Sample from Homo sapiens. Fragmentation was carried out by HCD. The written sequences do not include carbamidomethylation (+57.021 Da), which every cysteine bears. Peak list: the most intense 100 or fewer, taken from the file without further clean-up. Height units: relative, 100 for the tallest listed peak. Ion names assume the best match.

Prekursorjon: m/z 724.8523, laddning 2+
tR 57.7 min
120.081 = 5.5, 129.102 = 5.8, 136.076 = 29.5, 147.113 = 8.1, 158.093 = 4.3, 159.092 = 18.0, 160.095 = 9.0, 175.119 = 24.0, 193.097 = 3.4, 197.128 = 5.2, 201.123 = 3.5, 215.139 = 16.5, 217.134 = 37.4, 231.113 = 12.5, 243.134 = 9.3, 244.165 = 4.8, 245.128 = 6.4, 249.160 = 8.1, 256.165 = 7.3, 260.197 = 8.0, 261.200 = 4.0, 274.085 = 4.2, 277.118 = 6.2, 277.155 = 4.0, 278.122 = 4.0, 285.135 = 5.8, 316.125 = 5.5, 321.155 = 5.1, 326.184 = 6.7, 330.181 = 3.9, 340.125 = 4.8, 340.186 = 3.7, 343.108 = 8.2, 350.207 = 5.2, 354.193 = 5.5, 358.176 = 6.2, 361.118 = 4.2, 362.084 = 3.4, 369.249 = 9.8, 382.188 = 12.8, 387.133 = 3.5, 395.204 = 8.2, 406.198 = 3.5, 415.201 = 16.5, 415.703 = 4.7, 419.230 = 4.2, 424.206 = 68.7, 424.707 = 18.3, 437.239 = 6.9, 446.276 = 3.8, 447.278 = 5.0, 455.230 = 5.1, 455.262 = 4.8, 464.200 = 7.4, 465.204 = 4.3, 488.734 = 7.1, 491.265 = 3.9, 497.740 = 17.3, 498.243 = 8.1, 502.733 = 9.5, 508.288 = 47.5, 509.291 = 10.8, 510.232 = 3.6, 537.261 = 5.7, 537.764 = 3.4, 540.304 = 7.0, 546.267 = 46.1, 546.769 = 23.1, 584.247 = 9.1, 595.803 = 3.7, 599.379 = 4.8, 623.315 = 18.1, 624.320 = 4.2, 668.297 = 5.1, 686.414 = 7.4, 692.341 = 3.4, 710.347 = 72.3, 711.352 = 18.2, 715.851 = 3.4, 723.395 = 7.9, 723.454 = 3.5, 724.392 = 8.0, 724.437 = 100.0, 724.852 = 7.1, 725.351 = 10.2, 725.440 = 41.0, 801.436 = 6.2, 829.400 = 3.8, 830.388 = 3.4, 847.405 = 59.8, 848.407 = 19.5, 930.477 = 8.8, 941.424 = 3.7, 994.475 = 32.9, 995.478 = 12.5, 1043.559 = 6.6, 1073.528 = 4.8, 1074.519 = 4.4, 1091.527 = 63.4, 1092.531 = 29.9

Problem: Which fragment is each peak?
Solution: 175.119 [y1 +R], 395.204 [y3 +GY], 508.288 [y4 +L], 623.315 [y5 +D], 710.347 [y6 +S], 847.405 [y7 +H], 424.206 [y7(2+)], 994.475 [y8 +F], 497.740 [y8(2+)], 1091.527 [y9 +P], 546.267 [y9(2+)], 595.803 [y10(2+) +V], 358.176 [b3 +[Gln->pyro-Glu]-QFV], 455.230 [b4 +P], 941.424 [b8], 158.093 [y1-NH3], 321.155 [y2-NH3], 491.265 [y4-NH3], 692.341 [y6-H2O], 829.400 [y7-H2O], 830.388 [y7-NH3], 415.201 [y7-H2O(2+)], 488.734 [y8-H2O(2+)], 537.261 [y9-H2O(2+)], 231.113 [a2], 330.181 [a3], 715.851 [precursor-H2O(2+)], 724.852 [precursor(2+)], 197.128 [int(VP)], 217.134 [int(PF-CO)], 245.128 [int(PF)], 285.135 [int(FH)], 340.125 [int(HSD)], 382.188 [int(PFH)], 584.247 [int(PFHSD)], 120.081 [F immonium], 136.076 [Y immonium], 415.703 [y7-H2O(2+) isotope], 424.707 [y7(2+) isotope], 498.243 [y8(2+) isotope], 509.291 [y4 isotope], 537.764 [y9-H2O(2+) isotope], 546.769 [y9(2+) isotope], 624.320 [y5 isotope], 711.352 [y6 isotope], 725.351 [precursor(2+) isotope], 848.407 [y7 isotope], 995.478 [y8 isotope], 1092.531 [y9 isotope]

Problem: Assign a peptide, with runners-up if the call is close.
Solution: [Gln->pyro-Glu]-QFVPFHSDLGYR
Confidence: almost certain

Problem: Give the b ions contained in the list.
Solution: b3, b4 and b8.